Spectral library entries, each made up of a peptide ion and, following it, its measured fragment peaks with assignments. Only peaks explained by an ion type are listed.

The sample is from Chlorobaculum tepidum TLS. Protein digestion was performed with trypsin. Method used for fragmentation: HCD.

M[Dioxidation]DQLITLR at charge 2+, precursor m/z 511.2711
187.144	4	int. IT-CO
197.129	6	int. IT-H2O
215.139	10	int. IT
242.149	6	int. QL
244.093	7	int. DQ
251.070	25	a2
261.054	6	b2-H2O
271.177	4	y2-NH3
279.064	40	b2
288.203	16	y2
363.237	11	y6-H2O(2+)
372.223	6	y3-NH3
379.128	5	a3
389.113	7	b3-H2O
389.251	80	y3
407.123	44	b3
485.306	4	y4-NH3
502.269	5	p-H2O(2+)
502.335	100	y4
520.207	13	b4
615.419	60	y5
726.451	31	y6-NH3
743.478	37	y6
841.478	3	y7-NH3
858.507	6	y7
Reliability: 90%